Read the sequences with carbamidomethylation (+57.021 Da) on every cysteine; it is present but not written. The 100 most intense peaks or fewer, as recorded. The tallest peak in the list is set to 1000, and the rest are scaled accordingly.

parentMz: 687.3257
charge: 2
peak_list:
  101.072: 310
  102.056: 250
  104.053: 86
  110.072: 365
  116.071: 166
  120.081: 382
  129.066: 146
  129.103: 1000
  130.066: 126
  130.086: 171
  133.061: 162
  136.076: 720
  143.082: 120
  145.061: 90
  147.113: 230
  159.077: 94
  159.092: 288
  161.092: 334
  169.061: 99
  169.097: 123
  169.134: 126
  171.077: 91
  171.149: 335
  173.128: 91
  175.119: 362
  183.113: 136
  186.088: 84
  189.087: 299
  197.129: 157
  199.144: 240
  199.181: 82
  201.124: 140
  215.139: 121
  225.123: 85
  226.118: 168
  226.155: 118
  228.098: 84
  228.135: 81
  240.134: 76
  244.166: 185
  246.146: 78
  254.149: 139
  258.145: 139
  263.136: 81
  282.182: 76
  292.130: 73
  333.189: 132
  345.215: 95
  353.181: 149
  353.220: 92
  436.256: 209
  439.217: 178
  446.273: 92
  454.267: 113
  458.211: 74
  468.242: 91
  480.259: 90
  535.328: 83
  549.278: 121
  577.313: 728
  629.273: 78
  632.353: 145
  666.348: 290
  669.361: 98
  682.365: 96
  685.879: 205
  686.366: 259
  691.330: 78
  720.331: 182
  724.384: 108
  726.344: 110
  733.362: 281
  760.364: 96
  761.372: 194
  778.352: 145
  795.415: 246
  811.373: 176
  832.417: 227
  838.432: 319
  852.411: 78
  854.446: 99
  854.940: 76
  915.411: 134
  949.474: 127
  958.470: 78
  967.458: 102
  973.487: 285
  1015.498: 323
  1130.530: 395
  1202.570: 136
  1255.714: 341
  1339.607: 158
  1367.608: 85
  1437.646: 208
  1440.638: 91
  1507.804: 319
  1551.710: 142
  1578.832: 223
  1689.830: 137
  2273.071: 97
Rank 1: DKDGYYWITGR
How sure: high, 98%
PTMs: none
Formula: C63H88N16O19
Mass error: -3.1 ppm
Matched intensity: 16%
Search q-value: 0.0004
Organism: Trypanosoma brucei
Observed mass: 1372.637 Da
Residues the ladder does not order: D1-K2, G4-Y5, T9-G10
Identified fragments: y_1 at 175.119, y_3 at 333.189, y_4 at 446.273, y_5 at 632.353, y_6 at 795.415, y_8 at 1015.498, y_9 at 1130.530, b_2-H2O at 226.118, imm(Y) at 136.076, imm(W) at 159.092

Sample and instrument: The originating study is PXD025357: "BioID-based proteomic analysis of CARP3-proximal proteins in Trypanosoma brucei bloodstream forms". The sample was sourced from Trypanosoma brucei. Sample conditions: material: cells; time: bloodstream form. The protein sample was treated with trypsin for digestion. Source instrument: Q Exactive. Peaks come from MaxQuant's processed lists, in which most multiply charged fragments are given as 1+.